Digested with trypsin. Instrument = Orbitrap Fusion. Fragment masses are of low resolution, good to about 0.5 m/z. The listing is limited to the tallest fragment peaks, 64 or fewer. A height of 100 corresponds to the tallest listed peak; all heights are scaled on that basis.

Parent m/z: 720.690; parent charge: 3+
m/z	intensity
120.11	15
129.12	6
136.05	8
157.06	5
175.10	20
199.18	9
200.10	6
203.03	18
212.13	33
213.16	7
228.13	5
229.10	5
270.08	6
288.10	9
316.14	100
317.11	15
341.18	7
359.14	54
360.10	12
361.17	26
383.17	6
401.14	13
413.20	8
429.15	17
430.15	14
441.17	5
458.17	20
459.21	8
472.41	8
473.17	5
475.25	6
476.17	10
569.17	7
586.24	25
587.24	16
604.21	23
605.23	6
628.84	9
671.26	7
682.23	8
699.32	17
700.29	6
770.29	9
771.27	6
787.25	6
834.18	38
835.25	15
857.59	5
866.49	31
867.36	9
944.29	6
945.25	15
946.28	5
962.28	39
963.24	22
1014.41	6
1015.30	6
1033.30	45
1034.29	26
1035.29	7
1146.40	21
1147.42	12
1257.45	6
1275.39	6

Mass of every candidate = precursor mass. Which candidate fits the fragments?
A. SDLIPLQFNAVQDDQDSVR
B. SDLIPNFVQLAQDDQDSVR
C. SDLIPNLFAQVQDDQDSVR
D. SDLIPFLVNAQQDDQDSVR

Option B, SDLIPNFVQLAQDDQDSVR. In terms of matched b and y ions, the counts are 11 for A, 15 for B, 11 for C and 12 for D.

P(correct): 0.99
Assignments: 120.11 is immonium F, 157.06 is y1-H2O, 175.10 is y1, 203.03 is b2, 288.10 is a3, 316.14 is b3, 361.17 is y3, 401.14 is a4, 429.15 is b4, 458.17 is y4-H2O, 476.17 is y4, 586.24 is y5-H2O, 604.21 is y5, 605.23 is y5 M+1, 628.84 is y11-H2O(2+), 770.29 is b7-NH3 or b14-H2O(2+), 787.25 is b7, 834.18 is y7, 835.25 is y7 M+1, 866.49 is y15(2+), 945.25 is y8-NH3, 946.28 is y8-NH3 M+1, 962.28 is y8, 963.24 is y8 M+1, 1014.41 is b9, 1033.30 is y9, 1034.29 is y9 M+1, 1146.40 is y10, 1147.42 is y10 M+1, 1257.45 is y11-NH3